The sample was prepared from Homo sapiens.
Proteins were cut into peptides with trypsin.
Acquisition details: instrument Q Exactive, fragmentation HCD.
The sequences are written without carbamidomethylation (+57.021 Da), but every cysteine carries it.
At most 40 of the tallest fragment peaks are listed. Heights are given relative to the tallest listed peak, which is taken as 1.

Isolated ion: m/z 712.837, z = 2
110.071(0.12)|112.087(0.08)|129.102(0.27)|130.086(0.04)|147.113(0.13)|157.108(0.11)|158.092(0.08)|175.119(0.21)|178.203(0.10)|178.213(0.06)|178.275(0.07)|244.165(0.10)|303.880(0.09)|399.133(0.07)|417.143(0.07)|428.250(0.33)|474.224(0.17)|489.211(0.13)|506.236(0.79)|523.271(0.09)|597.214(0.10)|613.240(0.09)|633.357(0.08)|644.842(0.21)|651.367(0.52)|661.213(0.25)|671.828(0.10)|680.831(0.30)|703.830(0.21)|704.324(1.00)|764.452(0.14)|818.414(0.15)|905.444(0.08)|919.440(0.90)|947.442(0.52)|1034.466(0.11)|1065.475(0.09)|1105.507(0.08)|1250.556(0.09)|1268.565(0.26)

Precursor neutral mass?
From (m/z − 1.00728) × 2 we get 1423.659 Da.

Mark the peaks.
175.12: y1
919.44: y8
1034.47: y9
1105.51: y10
1268.57: y11
506.24: b4
818.41: b7
905.44: b8
1065.48: b9
1250.56: b11
157.11: y1-H2O
158.09: y1-NH3
489.21: b4-NH3
703.83: precursor-H2O^2+
704.32: precursor-NH3^2+
112.09: Imm-R-NH3

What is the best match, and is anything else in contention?
RYADAQLSCQGR
How sure: confident

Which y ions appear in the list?
y1, y8, y9, y10 and y11.

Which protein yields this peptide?
Collectin-11 (COLEC11, Q9BWP8), residues 162 to 173.

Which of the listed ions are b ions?
b4, b7, b8, b9 and b11.